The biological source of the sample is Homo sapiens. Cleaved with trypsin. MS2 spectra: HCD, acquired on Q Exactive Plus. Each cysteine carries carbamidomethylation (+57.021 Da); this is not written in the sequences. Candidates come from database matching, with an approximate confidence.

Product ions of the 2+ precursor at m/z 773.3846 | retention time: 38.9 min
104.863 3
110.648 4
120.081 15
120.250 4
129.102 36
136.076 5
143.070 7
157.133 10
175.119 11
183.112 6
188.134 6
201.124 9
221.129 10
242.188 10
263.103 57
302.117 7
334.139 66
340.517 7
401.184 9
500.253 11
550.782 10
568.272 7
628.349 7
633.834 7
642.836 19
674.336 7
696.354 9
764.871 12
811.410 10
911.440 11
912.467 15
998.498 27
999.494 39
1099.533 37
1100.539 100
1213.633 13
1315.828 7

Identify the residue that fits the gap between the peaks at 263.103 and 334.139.
The match is alanine (A): gap 71.036, residue mass 71.037.

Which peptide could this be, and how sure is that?
FDAITSTNKYTER 0.99

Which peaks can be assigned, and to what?
120.081 [imm F], 136.076 [imm Y], 175.119 [y1], 263.103 [b2], 334.139 [b3], 568.272 [y4], 764.871 [p-NH3²⁺], 998.498 [y8], 1099.533 [y9]

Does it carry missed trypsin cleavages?
1 missed: after K9.

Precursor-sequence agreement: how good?
Theoretical m/z = 773.3808, thus error = +4.9 ppm.